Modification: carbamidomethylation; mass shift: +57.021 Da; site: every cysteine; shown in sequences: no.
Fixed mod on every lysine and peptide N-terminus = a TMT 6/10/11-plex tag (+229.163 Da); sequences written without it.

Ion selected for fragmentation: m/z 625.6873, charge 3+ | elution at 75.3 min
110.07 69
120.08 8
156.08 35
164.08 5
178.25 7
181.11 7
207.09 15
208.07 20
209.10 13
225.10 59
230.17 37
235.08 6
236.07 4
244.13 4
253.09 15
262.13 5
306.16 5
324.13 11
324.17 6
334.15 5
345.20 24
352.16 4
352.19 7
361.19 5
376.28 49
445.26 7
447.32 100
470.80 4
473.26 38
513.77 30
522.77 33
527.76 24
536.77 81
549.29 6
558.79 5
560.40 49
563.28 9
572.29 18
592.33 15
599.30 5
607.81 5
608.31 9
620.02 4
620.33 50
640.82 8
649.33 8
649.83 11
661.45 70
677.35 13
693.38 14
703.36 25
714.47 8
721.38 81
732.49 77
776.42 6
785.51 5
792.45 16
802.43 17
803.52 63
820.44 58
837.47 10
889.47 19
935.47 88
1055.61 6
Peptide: DQFTVDHAATIAK
Match confidence: 99%
Competing matches: n/a
PTMs: only the fixed ones
Molecular formula: C78[13C]8H137N19[15N]2O25
Precursor error: +5.2 ppm
Explained intensity: 82%
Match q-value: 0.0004
Neutral mass: 1874.040 Da
Stretches of unproven order: none
Explained peaks:
ion	m/z
y1	376.28
y2	447.32
y3	560.40
y4	661.45
y5	732.49
y6	803.52
y7^2+	470.80
y8	1055.61
b1	345.20
b2	473.26
b3	620.33
b4	721.38
b5	820.44
b6	935.47
b7^2+	536.77
b8^2+	572.29
b9^2+	607.81
y5-H2O	714.47
y6-H2O	785.51
b4-H2O	703.36
b5-H2O	802.43
b7-H2O^2+	527.76
b8-H2O^2+	563.28
b10-H2O^2+	649.33
a2	445.26
a3	592.33
a4	693.38
a5	792.45
precursor-NH3^3+	620.02
internal-HA-CO	181.11
internal-HA	209.10
internal-DH-CO	225.10
internal-AAT	244.13
internal-DH	253.09
internal-DHA	324.13
internal-VDH	352.16
immonium H	110.07
immonium F	120.08
whole tag	230.17
b10-H2O^2+ M+1	649.83

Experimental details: This one is from Desulfitobacterium hafniense DCB-2. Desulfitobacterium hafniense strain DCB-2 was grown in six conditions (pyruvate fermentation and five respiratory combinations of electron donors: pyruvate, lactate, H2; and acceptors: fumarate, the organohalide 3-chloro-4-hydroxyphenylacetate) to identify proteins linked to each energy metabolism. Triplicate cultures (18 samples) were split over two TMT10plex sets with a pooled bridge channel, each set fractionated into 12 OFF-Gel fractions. Recorded for this sample: strain: DCB-2; material: cells; extract: OFF-Gel peptide fraction; fraction: 04. The peptides result from digestion with trypsin. Mass spectrometer: Orbitrap Fusion Lumos. Fragmentation method: HCD.